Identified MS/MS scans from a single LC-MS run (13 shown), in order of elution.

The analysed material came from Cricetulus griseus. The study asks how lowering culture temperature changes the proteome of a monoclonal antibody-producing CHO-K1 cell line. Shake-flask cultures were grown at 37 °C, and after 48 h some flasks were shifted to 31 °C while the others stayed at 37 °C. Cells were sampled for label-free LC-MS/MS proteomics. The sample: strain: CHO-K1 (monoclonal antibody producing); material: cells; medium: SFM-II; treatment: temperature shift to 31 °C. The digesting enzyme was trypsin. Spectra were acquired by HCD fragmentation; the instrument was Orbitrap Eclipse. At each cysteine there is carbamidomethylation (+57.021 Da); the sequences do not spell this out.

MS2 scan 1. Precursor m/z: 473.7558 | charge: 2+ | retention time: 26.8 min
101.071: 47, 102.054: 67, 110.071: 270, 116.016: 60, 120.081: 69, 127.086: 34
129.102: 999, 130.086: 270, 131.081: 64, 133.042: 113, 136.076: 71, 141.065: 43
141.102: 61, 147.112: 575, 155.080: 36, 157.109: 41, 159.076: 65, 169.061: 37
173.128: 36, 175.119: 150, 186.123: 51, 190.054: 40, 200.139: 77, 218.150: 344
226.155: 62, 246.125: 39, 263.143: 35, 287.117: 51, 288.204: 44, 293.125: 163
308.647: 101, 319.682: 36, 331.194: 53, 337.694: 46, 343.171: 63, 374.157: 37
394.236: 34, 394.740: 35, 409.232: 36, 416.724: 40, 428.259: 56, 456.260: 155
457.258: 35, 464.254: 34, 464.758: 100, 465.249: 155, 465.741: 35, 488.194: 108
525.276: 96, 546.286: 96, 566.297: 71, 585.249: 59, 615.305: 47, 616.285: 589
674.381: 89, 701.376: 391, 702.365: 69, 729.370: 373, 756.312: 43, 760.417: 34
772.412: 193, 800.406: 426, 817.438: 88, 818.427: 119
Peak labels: 147.112 = y1 +K, 218.150 = y2 +A, 343.171 = b3 +RGE, 456.260 = b4 +L, 616.285 = b5 +C, 308.647 = b5++, 729.370 = b6 +I, 800.406 = b7 +A, 129.102 = y1-H2O, 130.086 = y1-NH3, 200.139 = y2-H2O, 428.259 = a4, 701.376 = a6, 772.412 = a7, 464.758 = p-H2O++, 465.249 = p-NH3++, 102.054 = Imm-E, 133.042 = Imm-C(cam)
Peptide: RGELCIAK
Assignment confidence: 90%

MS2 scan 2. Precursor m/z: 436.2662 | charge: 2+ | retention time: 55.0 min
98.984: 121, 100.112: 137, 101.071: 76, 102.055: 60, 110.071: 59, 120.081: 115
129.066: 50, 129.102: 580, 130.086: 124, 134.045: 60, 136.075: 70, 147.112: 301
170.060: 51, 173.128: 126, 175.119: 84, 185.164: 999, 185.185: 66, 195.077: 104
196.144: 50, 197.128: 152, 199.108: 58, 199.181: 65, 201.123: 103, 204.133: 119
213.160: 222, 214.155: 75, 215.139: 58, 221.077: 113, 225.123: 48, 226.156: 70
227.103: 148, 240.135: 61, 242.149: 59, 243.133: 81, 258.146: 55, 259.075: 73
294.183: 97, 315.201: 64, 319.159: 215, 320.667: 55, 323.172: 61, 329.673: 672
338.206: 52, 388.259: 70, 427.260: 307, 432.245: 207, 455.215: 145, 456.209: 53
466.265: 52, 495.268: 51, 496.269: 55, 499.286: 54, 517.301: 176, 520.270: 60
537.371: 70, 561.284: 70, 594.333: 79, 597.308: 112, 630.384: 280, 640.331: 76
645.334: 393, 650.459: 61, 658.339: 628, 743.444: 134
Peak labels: 147.112 = y1 +K, 388.259 = y3 +LQ, 517.301 = y4 +E, 630.384 = y5 +L, 242.149 = b2 +QL, 129.102 = y1-H2O, 130.086 = y1-NH3, 258.146 = y2-NH3, 499.286 = y4-H2O, 225.123 = b2-NH3, 338.206 = b3-NH3, 466.265 = b4-H2O, 101.071 = a1, 214.155 = a2, 427.260 = p-H2O++, 102.055 = Imm-E
Peptide: QLLELQK
Assignment confidence: 85%
Not ruled out: QLLEIQK (10%)

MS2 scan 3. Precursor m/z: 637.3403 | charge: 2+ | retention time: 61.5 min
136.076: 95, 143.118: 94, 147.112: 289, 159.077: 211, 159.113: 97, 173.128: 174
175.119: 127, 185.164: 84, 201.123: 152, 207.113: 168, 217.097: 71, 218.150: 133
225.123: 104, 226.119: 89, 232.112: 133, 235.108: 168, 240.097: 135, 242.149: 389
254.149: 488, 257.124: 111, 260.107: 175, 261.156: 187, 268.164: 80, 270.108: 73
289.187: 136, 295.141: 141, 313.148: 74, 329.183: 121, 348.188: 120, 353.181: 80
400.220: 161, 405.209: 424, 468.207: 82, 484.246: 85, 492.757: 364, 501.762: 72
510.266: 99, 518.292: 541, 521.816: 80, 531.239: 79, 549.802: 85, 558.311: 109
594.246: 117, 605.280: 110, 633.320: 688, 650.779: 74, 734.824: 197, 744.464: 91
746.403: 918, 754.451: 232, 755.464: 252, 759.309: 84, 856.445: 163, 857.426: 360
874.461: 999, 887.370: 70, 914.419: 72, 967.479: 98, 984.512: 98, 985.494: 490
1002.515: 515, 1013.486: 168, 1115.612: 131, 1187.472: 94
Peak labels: 147.112 = y1 +K, 261.156 = y2 +N, 348.188 = y3 +S, 405.209 = y4 +G, 518.292 = y5 +L, 633.320 = y6 +D, 746.403 = y7 +L, 874.461 = y8 +Q, 1002.515 = y9 +Q, 501.762 = y9++, 1115.612 = y10 +L, 558.311 = y10++, 159.077 = b2 +AS, 400.220 = b4 +LQ, 856.445 = y8-H2O, 857.426 = y8-NH3, 984.512 = y9-H2O, 985.494 = y9-NH3, 492.757 = y9-H2O++, 254.149 = b3-H2O, 510.266 = b5-H2O, 173.128 = int(SL-CO), 201.123 = int(SL), 242.149 = int(LQ), 257.124 = int(QQ), 329.183 = int(SLQ)
Peptide: ASLQQLDLGSNK
Assignment confidence: 99%
Protein match: Ribonuclease inhibitor (Rnh1, A0A061IDQ0) | Taxon: Cricetulus griseus

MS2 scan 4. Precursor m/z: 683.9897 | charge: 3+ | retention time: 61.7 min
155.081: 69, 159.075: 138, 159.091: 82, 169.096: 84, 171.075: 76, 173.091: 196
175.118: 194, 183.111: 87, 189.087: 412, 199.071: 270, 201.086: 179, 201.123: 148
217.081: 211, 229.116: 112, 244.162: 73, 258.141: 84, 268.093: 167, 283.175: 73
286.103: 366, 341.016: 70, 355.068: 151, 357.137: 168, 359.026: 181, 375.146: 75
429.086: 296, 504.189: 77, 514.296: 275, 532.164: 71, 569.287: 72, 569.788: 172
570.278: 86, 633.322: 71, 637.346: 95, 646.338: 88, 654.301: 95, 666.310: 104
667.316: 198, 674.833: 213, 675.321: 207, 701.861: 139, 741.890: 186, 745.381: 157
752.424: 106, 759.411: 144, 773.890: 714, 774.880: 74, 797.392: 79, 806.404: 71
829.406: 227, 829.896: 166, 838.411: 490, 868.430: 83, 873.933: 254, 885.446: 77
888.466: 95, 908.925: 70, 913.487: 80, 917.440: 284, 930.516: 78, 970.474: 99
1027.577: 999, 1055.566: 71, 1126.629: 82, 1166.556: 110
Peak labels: 646.338 = y5, 930.516 = y8 +GKV, 1027.577 = y9 +P, 514.296 = y9++, 1126.629 = y10 +V, 637.346 = y11++ +M(ox), 701.861 = y12++ +E, 745.381 = y13++ +S, 773.890 = y14++ +G, 838.411 = y15++ +E, 873.933 = y16++ +A, 917.440 = y17++ +S, 217.081 = b2 +DT, 375.146 = b4 +SA, 504.189 = b5 +E, 258.141 = y2-H2O, 913.487 = y8-NH3, 741.890 = y14-CH4SO++, 829.406 = y15-H2O++, 829.896 = y15-NH3++, 885.446 = y17-CH4SO++, 908.925 = y17-NH3++, 199.071 = b2-H2O, 286.103 = b3-H2O, 357.137 = b4-H2O, 189.087 = a2, 155.081 = int(PG), 159.075 = int(SA), 173.091 = int(AE-CO), 201.086 = int(AE), 201.123 = int(VE-CO), 229.116 = int(VE), 283.175 = int(PGK)
Peptide: DTSAEGSEM(ox)VPGKVELQEK
Assignment confidence: 99%
Protein match: Regulator of chromosome condensation (Rcc1, A0A9J7JUE9) | Taxon: Cricetulus griseus

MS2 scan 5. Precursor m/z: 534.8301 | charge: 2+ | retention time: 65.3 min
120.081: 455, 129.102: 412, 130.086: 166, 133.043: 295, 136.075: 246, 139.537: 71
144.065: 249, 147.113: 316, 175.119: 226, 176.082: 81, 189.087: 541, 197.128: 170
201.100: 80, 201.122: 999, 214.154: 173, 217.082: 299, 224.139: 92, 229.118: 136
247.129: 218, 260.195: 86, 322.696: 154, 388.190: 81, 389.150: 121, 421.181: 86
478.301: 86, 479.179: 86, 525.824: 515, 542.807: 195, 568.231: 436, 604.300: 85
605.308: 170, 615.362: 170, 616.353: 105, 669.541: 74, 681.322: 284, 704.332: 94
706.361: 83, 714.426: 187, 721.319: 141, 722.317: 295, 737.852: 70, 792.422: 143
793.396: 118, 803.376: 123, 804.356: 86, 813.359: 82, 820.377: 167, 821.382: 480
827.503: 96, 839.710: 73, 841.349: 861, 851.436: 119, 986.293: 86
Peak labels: 147.113 = y1 +K, 260.195 = y2 +I, 478.301 = y4 +AF, 615.362 = y5 +H, 714.426 = y6 +V, 827.503 = y7 +L, 129.102 = y1-H2O, 130.086 = y1-NH3, 224.139 = b2-H2O, 322.696 = b6-H2O++, 214.154 = a2, 525.824 = p-H2O++, 120.081 = Imm-F
Peptide: QLLVHAFIK
Assignment confidence: 99%

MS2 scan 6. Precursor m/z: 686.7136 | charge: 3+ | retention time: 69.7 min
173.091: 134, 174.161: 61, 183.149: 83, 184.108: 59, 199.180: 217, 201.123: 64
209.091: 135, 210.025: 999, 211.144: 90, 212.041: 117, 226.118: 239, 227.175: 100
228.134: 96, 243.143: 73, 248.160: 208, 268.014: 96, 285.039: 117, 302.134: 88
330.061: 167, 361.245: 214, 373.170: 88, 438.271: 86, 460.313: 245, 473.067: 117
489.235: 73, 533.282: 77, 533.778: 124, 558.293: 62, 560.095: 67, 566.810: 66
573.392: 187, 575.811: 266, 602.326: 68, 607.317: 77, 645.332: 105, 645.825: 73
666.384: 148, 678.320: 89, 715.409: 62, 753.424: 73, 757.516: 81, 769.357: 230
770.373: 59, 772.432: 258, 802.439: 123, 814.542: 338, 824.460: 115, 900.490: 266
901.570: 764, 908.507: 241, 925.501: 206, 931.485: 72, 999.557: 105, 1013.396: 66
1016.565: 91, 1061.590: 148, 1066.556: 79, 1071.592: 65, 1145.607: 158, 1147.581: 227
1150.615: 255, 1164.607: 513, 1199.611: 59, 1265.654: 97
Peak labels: 753.424 = y6, 824.460 = y7 +A, 925.501 = y8 +T, 1150.615 = y10 +PQ, 575.811 = y10++, 1265.654 = y11 +D, 243.143 = b2 +NK, 908.507 = b8, 566.810 = y10-H2O++, 226.118 = b2-NH3
Peptide: NKPIINIDPQTAELNHLK
Assignment confidence: 90%
Looks chimeric with: TAEAVQGLLEQGR (2+), giving 173.091 = b2, 302.134 = b3, 373.170 = b4, 489.235 = y4, 602.326 = y5, 715.409 = y6, 772.432 = y7, 900.490 = y8, 999.557 = y9

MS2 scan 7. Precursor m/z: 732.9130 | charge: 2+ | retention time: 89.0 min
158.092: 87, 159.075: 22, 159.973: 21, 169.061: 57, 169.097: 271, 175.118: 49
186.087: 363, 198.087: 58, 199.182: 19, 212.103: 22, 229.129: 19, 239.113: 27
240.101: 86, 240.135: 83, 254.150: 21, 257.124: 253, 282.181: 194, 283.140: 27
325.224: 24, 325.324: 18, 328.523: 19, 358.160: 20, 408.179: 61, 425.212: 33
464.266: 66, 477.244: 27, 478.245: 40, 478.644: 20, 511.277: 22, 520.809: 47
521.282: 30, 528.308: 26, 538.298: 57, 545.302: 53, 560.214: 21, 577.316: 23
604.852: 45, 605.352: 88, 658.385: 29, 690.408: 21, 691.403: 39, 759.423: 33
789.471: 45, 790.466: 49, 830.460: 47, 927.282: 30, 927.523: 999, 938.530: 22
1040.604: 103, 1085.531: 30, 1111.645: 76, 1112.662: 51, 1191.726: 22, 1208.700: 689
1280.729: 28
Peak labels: 175.118 = y1 +R, 545.302 = y5, 658.385 = y6 +L, 927.523 = y9 +PAT, 464.266 = y9++, 1040.604 = y10 +L, 520.809 = y10++, 1111.645 = y11 +A, 1208.700 = y12 +P, 604.852 = y12++, 186.087 = b2 +NA, 257.124 = b3 +A, 425.212 = b5 +PA, 538.298 = b6 +L, 169.061 = b2-NH3, 239.113 = b3-H2O, 240.101 = b3-NH3, 158.092 = a2, 229.129 = a3, 169.097 = int(AP), 240.135 = int(AAP), 282.181 = int(PAL)
Peptide: NAAPALPATLGALER
Assignment confidence: 99%

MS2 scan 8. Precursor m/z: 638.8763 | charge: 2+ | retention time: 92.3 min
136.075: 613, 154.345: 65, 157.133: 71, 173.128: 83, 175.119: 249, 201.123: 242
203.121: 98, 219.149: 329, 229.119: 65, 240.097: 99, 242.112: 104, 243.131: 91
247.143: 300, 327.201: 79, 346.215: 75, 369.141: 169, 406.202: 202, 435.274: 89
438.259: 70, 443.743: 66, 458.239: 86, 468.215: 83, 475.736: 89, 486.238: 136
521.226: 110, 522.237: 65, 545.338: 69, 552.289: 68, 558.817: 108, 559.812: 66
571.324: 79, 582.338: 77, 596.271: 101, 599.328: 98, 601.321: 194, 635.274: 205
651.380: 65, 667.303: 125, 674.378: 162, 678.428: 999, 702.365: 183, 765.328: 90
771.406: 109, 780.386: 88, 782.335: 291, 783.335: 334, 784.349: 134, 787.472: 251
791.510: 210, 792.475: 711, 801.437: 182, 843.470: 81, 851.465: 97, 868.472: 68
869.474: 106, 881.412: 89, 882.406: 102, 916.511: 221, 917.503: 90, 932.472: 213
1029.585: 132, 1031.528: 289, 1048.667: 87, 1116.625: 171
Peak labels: 175.119 = y1 +R, 678.428 = y6, 791.510 = y7 +I, 1048.667 = y10 +GSI, 486.238 = b5, 599.328 = b6 +I, 571.324 = a6
Peptide: MPGSIIPPPLVR
Assignment confidence: 90%
Looks chimeric with: DLKPVLDSYVFNDGSSR (3+), giving 229.119 = b2, 406.202 = y4, 635.274 = y6, 868.472 = b8, 881.412 = y8

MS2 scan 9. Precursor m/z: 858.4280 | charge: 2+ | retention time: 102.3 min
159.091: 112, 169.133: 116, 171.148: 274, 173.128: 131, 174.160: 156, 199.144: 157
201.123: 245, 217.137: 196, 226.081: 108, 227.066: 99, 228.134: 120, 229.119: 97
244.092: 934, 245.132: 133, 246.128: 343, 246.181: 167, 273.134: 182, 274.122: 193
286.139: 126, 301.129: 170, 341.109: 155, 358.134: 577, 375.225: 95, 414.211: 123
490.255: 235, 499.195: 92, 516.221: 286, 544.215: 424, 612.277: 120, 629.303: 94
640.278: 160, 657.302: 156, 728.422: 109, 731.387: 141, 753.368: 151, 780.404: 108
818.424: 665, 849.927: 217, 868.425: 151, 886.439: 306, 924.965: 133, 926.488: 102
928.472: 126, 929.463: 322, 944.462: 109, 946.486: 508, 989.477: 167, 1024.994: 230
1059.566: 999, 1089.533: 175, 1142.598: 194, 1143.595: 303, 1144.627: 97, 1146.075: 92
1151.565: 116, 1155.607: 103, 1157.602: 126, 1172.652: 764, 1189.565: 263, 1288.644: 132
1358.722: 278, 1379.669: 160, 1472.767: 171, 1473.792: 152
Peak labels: 246.181 = y2 +VK, 375.225 = y3 +E, 490.255 = y4 +D, 731.387 = y6 +QL, 818.424 = y7 +S, 946.486 = y8 +Q, 1059.566 = y9 +L, 1172.652 = y10 +L, 1358.722 = y11 +W, 1472.767 = y12 +N, 244.092 = b2 +DQ, 358.134 = b3 +N, 544.215 = b4 +W, 657.302 = b5 +L, 928.472 = y8-H2O, 929.463 = y8-NH3, 1155.607 = y10-NH3, 226.081 = b2-H2O, 227.066 = b2-NH3, 341.109 = b3-NH3, 640.278 = b5-NH3, 753.368 = b6-NH3, 516.221 = a4, 629.303 = a5, 849.927 = p-NH3++, 201.123 = int(LD-CO), 229.119 = int(LD), 273.134 = int(NW-CO), 301.129 = int(NW), 414.211 = int(NWL), 159.091 = Imm-W
Peptide: DQNWLLQSQLDEVK
Assignment confidence: 99%

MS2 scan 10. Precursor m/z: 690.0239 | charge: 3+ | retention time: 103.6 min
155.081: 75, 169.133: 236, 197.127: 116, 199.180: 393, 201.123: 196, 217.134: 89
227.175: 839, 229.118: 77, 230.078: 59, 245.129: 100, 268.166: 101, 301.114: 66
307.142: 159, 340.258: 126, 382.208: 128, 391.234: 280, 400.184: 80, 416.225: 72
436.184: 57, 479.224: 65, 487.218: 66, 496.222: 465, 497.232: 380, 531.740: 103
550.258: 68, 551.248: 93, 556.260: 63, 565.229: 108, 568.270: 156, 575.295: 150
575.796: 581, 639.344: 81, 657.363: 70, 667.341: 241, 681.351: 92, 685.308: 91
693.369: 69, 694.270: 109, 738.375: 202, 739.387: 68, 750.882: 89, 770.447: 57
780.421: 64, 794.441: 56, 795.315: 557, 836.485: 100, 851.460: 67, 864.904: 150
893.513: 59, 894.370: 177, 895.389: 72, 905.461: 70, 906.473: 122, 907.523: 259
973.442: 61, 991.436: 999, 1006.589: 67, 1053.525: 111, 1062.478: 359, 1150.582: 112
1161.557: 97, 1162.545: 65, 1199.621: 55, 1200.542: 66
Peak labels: 307.142 = y2 +CK, 436.184 = y3 +E, 565.229 = y4 +E, 694.270 = y5 +E, 795.315 = y6 +T, 991.436 = y8 +PV, 496.222 = y8++, 1062.478 = y9 +A, 531.740 = y9++, 864.904 = y16++, 227.175 = b2 +IL, 340.258 = b3 +I, 836.485 = b8, 907.523 = b9 +A, 1006.589 = b10 +V, 487.218 = y8-H2O++, 199.180 = a2, 155.081 = int(PG), 169.133 = int(PV-CO), 197.127 = int(PV), 201.123 = int(VT), 230.078 = int(ND), 268.166 = int(IPG), 301.114 = int(NDA), 382.208 = int(PGIN), 400.184 = int(GIND), 497.232 = int(PGIND), 556.260 = int(PVTEE), 568.270 = int(PGINDA)
Peptide: ILIPGINDAVAPVTEEECK
Assignment confidence: 99%
Protein match: Cytosolic non-specific dipeptidase (Cndp2, G3I692) | Taxon: Cricetulus griseus

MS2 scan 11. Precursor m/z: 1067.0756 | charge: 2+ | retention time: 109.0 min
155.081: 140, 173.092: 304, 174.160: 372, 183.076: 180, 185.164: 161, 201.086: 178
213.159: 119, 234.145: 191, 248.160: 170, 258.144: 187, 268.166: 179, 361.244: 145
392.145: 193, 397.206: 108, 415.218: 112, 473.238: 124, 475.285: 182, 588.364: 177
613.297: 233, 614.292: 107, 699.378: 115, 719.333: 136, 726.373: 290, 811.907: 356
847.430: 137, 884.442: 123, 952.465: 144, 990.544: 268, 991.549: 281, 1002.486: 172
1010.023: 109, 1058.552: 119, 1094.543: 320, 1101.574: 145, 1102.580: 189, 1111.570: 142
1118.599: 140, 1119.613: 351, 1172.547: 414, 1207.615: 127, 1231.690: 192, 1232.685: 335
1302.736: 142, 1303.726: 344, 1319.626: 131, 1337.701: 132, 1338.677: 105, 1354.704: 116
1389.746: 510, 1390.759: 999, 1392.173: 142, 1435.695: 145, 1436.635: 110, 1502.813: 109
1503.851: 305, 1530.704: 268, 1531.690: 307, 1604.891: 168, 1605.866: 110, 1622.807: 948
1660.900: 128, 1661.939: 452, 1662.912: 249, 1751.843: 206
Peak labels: 248.160 = y2 +TK, 361.244 = y3 +L, 475.285 = y4 +N, 588.364 = y5 +L, 990.544 = y9, 1118.599 = y10 +Q, 1231.690 = y11 +L, 1302.736 = y12 +A, 1389.746 = y13 +S, 1502.813 = y14 +I, 1660.900 = y16 +GT, 258.144 = b3 +SGL, 473.238 = b5 +SQ, 1101.574 = y10-NH3, 613.297 = b7-H2O, 726.373 = b8-H2O, 884.442 = b10-H2O, 1058.552 = p-NH3++, 991.549 = y9 isotope, 1102.580 = y10-NH3 isotope
Peptide: SGLSQGTISALQSSDILNLTK
Assignment confidence: 99%

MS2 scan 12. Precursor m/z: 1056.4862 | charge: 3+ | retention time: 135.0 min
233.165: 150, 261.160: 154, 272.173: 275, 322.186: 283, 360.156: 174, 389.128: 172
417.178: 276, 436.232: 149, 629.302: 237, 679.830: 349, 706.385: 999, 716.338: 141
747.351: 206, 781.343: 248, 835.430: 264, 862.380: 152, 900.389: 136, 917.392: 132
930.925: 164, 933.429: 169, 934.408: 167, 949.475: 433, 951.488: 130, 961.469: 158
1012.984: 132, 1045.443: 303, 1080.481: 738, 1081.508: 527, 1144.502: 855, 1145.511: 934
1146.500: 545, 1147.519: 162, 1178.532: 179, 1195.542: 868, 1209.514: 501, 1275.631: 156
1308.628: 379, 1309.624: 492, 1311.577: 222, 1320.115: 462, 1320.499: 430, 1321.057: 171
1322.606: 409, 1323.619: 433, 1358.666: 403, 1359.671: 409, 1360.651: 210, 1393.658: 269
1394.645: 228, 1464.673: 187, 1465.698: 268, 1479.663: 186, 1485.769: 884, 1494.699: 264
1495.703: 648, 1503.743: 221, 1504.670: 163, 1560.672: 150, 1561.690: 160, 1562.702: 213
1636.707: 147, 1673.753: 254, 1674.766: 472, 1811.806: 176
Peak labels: 706.385 = y6, 835.430 = y7 +E, 949.475 = y8 +N, 1195.542 = y10 +DM, 1308.628 = y11 +I, 1494.699 = y12 +W, 917.392 = b8, 1045.443 = b9 +Q, 1144.502 = b10 +V, 1560.672 = b14, 1673.753 = b15 +I, 1178.532 = y10-NH3, 360.156 = int(PFD), 417.178 = int(PFDG), 436.232 = int(HAQV), 716.338 = int(PFDGIW), 1145.511 = b10 isotope, 1309.624 = y11 isotope, 1674.766 = b15 isotope
Peptide: DMVSEFHAQVPFDGIWIDMNEPSSFIR
Assignment confidence: 90%
Looks chimeric with: LFTDGDAALEFADFYDFR (2+), giving 261.160 = b2, 322.186 = y2, 747.351 = y5, 1080.481 = y8, 1209.514 = y9, 1322.606 = y10, 1464.673 = y12

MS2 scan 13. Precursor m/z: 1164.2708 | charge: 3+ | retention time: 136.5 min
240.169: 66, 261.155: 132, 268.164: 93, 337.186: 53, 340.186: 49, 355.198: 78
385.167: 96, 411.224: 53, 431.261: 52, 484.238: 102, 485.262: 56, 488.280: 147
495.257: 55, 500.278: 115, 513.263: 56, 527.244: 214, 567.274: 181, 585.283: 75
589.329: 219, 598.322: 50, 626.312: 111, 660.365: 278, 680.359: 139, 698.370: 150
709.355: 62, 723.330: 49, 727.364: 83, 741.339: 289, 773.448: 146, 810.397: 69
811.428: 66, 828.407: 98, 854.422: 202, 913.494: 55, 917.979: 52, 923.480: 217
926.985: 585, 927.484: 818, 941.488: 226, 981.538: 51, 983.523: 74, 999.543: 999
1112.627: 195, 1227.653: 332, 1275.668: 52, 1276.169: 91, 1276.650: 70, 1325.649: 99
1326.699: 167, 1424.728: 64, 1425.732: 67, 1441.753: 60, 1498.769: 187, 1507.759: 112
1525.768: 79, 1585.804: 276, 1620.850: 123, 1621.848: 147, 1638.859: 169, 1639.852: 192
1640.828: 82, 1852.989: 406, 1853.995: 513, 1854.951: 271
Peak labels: 261.155 = y3 +GGK, 431.261 = y5 +GL, 488.280 = y6 +G, 589.329 = y7 +T, 660.365 = y8 +A, 773.448 = y9 +I, 999.543 = y11 +PE, 500.278 = y11++, 1112.627 = y12 +L, 1227.653 = y13 +D, 1441.753 = y15 +DV, 1498.769 = y16 +G, 1585.804 = y17 +S, 926.985 = y20++ +PGI, 983.523 = y21++ +L, 1275.668 = y27++, 513.263 = b6, 727.364 = b8 +DV, 828.407 = b9 +T, 941.488 = b10 +L, 1325.649 = b14, 1424.728 = b15 +V, 1525.768 = b16 +T, 1638.859 = b17 +L, 981.538 = y11-H2O, 917.979 = y20-H2O++, 495.257 = b6-H2O, 709.355 = b8-H2O, 810.397 = b9-H2O, 923.480 = b10-H2O, 1507.759 = b16-H2O, 1620.850 = b17-H2O, 913.494 = a10, 268.164 = int(LPG), 340.186 = int(LPE), 355.198 = int(PGIS), 411.224 = int(PEIA), 484.238 = int(PTGEV), 527.244 = int(PGISGD), 585.283 = int(PTGEVT), 927.484 = y20++ isotope, 1276.169 = y27++ isotope, 1425.732 = b15 isotope, 1621.848 = b17-H2O isotope, 1639.852 = b17 isotope
Peptide: GEGVGIDVTLPTGEVTLPGISGDVDLPEIATGGLGGK
Assignment confidence: 99%